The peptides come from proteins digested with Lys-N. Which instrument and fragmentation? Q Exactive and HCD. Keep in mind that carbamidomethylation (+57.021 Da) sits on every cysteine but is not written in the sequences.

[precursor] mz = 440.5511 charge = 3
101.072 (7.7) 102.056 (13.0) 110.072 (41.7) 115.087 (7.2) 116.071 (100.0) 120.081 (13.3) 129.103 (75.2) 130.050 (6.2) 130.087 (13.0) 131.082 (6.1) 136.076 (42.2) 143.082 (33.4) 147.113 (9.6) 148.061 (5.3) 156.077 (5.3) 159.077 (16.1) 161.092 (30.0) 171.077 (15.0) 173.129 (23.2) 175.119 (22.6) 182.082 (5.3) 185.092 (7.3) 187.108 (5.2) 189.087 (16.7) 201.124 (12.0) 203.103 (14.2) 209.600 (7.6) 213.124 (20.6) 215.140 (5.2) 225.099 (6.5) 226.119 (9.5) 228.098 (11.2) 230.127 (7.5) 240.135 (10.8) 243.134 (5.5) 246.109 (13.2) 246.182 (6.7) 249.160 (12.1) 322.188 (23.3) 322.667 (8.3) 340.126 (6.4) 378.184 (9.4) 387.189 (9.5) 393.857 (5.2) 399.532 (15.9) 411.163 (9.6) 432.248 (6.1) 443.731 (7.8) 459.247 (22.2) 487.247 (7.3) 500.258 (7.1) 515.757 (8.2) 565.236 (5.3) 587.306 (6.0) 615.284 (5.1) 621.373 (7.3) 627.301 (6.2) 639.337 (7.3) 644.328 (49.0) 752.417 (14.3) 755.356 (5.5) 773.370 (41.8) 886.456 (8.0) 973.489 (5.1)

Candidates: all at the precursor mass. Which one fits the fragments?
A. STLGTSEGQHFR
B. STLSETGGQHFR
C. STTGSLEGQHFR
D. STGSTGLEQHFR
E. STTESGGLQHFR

Chosen: C (STTGSLEGQHFR).

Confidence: 0.99
Matched peaks:
y1 175.119
y2 322.188
y3 459.247
y3++ 230.127
y4 587.306
y5 644.328
y5++ 322.667
y6 773.370
y6++ 387.189
y7 886.456
y7++ 443.731
y8 973.489
y8++ 487.247
y9++ 515.757
b2 189.087
y5-NH3 627.301
y6-H2O 755.356
y6-H2O++ 378.184
b2-H2O 171.077
a2 161.092
internal TGS-H2O 228.098
internal TGS 246.109
imm. Q 101.072
imm. E 102.056
imm. H 110.072
imm. F 120.081